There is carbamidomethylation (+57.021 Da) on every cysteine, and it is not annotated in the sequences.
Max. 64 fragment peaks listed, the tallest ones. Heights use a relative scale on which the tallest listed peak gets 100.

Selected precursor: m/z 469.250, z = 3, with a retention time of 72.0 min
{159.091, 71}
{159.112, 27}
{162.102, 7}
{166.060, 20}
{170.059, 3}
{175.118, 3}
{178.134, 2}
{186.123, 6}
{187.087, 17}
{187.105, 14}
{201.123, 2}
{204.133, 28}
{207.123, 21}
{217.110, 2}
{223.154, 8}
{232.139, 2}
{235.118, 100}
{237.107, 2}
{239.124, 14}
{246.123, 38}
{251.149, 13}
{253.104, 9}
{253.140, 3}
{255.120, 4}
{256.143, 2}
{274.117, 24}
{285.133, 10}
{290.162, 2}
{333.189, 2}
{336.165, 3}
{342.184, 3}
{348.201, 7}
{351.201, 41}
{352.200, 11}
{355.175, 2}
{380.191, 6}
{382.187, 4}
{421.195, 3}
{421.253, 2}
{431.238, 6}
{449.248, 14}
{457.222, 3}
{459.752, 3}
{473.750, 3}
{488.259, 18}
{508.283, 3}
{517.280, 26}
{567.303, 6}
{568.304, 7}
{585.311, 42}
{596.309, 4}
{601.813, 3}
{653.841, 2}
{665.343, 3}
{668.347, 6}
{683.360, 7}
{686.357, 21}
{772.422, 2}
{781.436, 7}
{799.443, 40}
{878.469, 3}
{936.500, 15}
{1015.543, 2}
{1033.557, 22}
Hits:
1. VAW[Oxidation]PHLTPHFGK (tentative, 60%)
Precursor neutral mass: 1404.728 Da
Marked peaks: 159.091 immonium W | 186.123 y2-H2O | 187.105 y2-NH3 | 204.133 y2 | 207.123 internal-PH-CO | 223.154 internal-HL-CO | 235.118 internal-PH | 246.123 internal-AW[Oxidation]-CO | 251.149 internal-HL | 274.117 internal-AW[Oxidation] | 285.133 internal-HF | 333.189 y3-H2O | 336.165 internal-TPH | 348.201 internal-PHL | 351.201 y3 | 355.175 b3-H2O | 382.187 internal-PHF | 449.248 internal-PHLT | 488.259 y4 | 517.280 y9²⁺ | 585.311 y5 | 653.841 y11²⁺ | 668.347 y6-H2O | 683.360 internal-PHLTPH | 686.357 y6 | 781.436 y7-H2O | 799.443 y7 | 936.500 y8 | 1015.543 y9-H2O | 1033.557 y9

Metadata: The sample was prepared from Nitrospira marina Nb-295. Cleavage enzyme: trypsin. Acquisition instrument: Q Exactive.